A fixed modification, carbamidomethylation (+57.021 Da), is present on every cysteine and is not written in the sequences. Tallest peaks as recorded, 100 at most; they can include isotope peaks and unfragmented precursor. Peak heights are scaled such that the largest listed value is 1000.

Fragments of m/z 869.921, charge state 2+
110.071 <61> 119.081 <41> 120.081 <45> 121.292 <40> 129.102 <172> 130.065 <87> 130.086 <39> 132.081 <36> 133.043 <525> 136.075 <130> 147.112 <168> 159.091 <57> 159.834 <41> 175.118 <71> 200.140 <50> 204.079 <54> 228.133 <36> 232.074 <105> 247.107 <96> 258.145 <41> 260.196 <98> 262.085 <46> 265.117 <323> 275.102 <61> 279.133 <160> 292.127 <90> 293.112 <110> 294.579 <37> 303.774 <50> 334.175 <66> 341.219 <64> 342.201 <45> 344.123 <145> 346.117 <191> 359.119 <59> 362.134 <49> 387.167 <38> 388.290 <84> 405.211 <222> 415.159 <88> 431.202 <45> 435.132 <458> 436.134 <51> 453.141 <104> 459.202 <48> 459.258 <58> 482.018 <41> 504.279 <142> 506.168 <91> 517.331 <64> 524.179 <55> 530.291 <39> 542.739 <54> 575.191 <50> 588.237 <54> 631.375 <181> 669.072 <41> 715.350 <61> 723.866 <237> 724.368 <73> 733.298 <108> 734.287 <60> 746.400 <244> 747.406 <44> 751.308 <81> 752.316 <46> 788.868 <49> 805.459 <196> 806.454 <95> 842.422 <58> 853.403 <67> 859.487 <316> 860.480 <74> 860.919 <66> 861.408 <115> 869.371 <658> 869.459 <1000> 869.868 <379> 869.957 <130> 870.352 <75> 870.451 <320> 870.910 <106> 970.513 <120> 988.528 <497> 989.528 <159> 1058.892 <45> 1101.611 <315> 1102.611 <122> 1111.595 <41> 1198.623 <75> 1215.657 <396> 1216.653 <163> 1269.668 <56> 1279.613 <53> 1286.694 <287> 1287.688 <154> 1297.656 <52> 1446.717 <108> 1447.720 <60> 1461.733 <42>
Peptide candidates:
  EYCANLEIDNEKLK (99%)
Modifications: only the fixed ones | Monoisotopic mass: 1737.8244 Da | Matched intensity: 56% | Bond coverage: 12 of 13 | From protein: GRIP and coiled-coil domain-containing protein 2-like (LOC116301995, A0A6P8IJG5) | Observed mass: 1737.827 Da | Stretches of unproven order: E1-Y2
Interpreted peaks: 129.102 -> y(1)-H2O | 130.086 -> y(1)-NH3 | 133.043 -> imm(C(cam)) | 136.075 -> imm(Y) | 147.112 -> y(1) | 200.140 -> internal NL-CO | 204.079 -> internal CA-CO | 228.133 -> internal NL | 232.074 -> internal CA | 258.145 -> internal EK | 260.196 -> y(2) | 265.117 -> a(2) | 275.102 -> b(2)-H2O | 293.112 -> b(2) | 346.117 -> internal CAN | 359.119 -> internal DNE | 388.290 -> y(3) | 435.132 -> b(3)-H2O | 436.134 -> b(3)-H2O 13C | 453.141 -> b(3) | 459.202 -> internal CANL | 506.168 -> b(4)-H2O | 517.331 -> y(4) | 524.179 -> b(4) | 631.375 -> y(5) | 715.350 -> y(12)-NH3^2 | 723.866 -> y(12)^2 | 724.368 -> y(12)^2 13C | 733.298 -> b(6)-H2O | 734.287 -> b(6)-NH3 | 746.400 -> y(6) | 747.406 -> y(6) 13C | 751.308 -> b(6) | 752.316 -> b(6) 13C | 859.487 -> y(7) | 860.919 -> parent-H2O^2 | 861.408 -> parent-NH3^2 | 970.513 -> y(8)-H2O | 988.528 -> y(8) | 989.528 -> y(8) 13C | 1101.611 -> y(9) | 1102.611 -> y(9) 13C | 1198.623 -> y(10)-NH3 | 1215.657 -> y(10) | 1216.653 -> y(10) 13C | 1269.668 -> y(11)-NH3 | 1286.694 -> y(11) | 1287.688 -> y(11) 13C | 1446.717 -> y(12) | 1447.720 -> y(12) 13C

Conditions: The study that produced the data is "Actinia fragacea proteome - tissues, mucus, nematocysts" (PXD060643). Species sampled: Actinia fragacea. Digested with trypsin. Instrument: Q Exactive HF.